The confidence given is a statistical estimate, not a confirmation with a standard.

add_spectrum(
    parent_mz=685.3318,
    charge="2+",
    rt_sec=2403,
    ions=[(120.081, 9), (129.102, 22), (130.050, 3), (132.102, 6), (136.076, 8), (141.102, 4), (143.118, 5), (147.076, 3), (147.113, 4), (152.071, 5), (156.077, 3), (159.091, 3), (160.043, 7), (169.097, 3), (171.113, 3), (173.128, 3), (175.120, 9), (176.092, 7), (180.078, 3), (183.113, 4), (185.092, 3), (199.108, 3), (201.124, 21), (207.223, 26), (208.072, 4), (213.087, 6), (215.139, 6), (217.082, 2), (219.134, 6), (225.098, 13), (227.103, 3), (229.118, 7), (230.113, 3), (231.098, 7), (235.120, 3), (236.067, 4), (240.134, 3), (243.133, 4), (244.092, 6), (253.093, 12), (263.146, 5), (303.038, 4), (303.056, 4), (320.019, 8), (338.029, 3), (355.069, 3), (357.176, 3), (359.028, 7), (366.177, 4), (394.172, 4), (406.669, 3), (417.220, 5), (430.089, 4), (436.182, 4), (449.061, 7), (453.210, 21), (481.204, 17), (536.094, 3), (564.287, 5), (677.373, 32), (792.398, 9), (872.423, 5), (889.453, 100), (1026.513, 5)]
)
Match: DLDHPDLFQNR
Confidence: 0.99
Modifications: none; Calculated mass: 1368.6422 Da; Mass error: +5.0 ppm; Bond coverage: 8 of 10; Source protein: Secretogranin-2 (SCG2, P13521); Location: 398-408; Organism: Homo sapiens; Cleavage: one end was not made by the enzyme; Stretches of unproven order: D1-L2, Q9-N10
Assignments: y1 at 175.120, y3 at 417.220, y4 at 564.287, y5 at 677.373, y6 at 792.398, y7 at 889.453, y8 at 1026.513, b2 at 229.118, b4 at 481.204, y7-NH3 at 872.423, a2 at 201.124, a4 at 453.210, internal-PD-CO at 185.092, internal-PD at 213.087, internal-DH-CO at 225.098, internal-HP at 235.120, internal-DH at 253.093, internal-LDH at 366.177, F immonium at 120.081

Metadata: Origin (species): Homo sapiens. Conditions of this sample: material: organoid conditioned medium; treatment: forskolin; dose: 10 µM; time: 24 h secretion after 5 days differentiation; extract: 10 kDa filtrate, endogenous peptides. Peptides were generated by digestion with trypsin. Peptides were fragmented with HCD and the spectra were recorded on Q Exactive HF.